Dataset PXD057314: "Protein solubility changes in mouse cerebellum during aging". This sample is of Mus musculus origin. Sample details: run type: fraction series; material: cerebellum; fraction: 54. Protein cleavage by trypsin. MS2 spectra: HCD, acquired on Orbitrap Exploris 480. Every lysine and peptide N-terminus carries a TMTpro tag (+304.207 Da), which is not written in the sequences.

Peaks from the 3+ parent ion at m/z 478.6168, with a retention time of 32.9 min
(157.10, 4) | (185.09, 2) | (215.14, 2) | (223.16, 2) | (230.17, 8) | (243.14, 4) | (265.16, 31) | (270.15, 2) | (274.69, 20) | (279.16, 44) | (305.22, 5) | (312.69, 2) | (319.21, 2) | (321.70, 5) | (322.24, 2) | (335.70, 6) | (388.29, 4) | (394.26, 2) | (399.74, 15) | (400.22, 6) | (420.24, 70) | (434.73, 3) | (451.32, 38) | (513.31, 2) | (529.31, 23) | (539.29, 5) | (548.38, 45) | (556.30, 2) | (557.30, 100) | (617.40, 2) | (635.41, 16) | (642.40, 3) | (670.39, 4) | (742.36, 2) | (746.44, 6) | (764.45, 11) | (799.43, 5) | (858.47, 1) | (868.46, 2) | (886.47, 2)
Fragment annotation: y_1 +K = 451.32 | y_2 +P = 548.38 | y_2²⁺ = 274.69 | y_3 +S = 635.41 | y_4 +E = 764.45 | b_1 +D = 420.24 | b_2 +H = 557.30 | b_2²⁺ = 279.16 | b_3 +I = 670.39 | b_3²⁺ = 335.70 | b_4 +E = 799.43 | b_4²⁺ = 400.22 | b_5 +S = 886.47 | y_3-H2O = 617.40 | y_4-H2O = 746.44 | b_2-H2O = 539.29 | b_2-H2O²⁺ = 270.15 | b_5-H2O = 868.46 | b_5-H2O²⁺ = 434.73 | a_2 = 529.31 | a_3 = 642.40 | a_5 = 858.47 | int. SP-CO = 157.10 | int. SP = 185.09 | int. IE-CO = 215.14 | int. IE = 243.14 | cleaved tag = 305.22
Match: DHIESPK, probability 0.99
Calculated mass: 1432.8171 Da; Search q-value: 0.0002; Neutral mass: 1432.829 Da; Order taken from the database: none